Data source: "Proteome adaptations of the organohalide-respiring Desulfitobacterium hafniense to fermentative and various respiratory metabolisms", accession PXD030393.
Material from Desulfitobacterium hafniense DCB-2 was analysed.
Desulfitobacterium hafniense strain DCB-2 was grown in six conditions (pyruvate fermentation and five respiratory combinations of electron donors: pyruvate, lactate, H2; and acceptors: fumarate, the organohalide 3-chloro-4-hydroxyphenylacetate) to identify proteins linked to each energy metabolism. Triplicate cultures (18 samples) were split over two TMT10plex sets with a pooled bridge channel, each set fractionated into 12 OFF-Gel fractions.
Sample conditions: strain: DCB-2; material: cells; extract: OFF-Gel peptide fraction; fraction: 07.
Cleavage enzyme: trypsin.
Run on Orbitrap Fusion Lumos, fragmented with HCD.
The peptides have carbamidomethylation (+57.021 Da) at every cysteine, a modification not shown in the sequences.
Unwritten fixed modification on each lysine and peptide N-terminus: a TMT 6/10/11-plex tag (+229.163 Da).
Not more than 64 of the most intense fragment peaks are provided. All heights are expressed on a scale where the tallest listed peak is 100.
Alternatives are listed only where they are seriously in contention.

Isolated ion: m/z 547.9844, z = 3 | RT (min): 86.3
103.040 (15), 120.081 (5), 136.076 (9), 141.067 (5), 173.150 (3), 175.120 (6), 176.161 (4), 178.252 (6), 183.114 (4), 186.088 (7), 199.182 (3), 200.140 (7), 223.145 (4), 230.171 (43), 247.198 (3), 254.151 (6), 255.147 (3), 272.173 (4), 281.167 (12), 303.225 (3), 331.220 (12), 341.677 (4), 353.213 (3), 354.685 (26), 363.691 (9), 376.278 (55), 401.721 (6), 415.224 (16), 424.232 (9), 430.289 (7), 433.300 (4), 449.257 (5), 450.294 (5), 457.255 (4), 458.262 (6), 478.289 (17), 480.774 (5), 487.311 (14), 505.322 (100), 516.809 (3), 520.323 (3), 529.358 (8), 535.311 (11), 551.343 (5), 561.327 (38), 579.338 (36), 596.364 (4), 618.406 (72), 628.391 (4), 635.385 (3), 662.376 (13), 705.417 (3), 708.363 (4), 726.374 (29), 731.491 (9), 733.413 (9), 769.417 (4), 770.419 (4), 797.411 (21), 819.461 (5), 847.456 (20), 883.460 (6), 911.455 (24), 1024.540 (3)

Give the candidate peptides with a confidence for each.
TFTM[Oxidation]ANIIEK
Assignment confidence: firm

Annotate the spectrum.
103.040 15 ?
120.081 5 imm(F)
136.076 9 ?
141.067 5 ?
173.150 3 ?
175.120 6 ?
176.161 4 ?
178.252 6 ?
183.114 4 ?
186.088 7 internal AN
199.182 3 ?
200.140 7 ?
223.145 4 ?
230.171 43 tag ion
247.198 3 ?
254.151 6 ?
255.147 3 ?
272.173 4 ?
281.167 12 ?
303.225 3 a1
331.220 12 b1
341.677 4 ?
353.213 3 ?
354.685 26 ?
363.691 9 ?
376.278 55 y1
401.721 6 ?
415.224 16 ?
424.232 9 ?
430.289 7 ?
433.300 4 ?
449.257 5 ?
450.294 5 a2
457.255 4 ?
458.262 6 ?
478.289 17 b2
480.774 5 ?
487.311 14 y2-H2O
505.322 100 y2
516.809 3 ?
520.323 3 ?
529.358 8 ?
535.311 11 ?
551.343 5 a3
561.327 38 b3-H2O
579.338 36 b3
596.364 4 ?
618.406 72 y3
628.391 4 ?
635.385 3 ?
662.376 13 b4-CH4SO
705.417 3 ?
708.363 4 b4-H2O
726.374 29 b4
731.491 9 y4
733.413 9 b5-CH4SO
769.417 4 a5
770.419 4 a5 isotope
797.411 21 b5
819.461 5 ?
847.456 20 b6-CH4SO
883.460 6 a6
911.455 24 b6
1024.540 3 b7

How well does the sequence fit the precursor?
That is an error of +6.1 ppm, since the calculated m/z is 547.9811.

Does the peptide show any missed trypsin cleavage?
None present.

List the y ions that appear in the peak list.
y1, y2, y3 and y4.

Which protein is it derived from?
UvrABC system protein B (uvrB, B8FYX8), residues 44 to 53.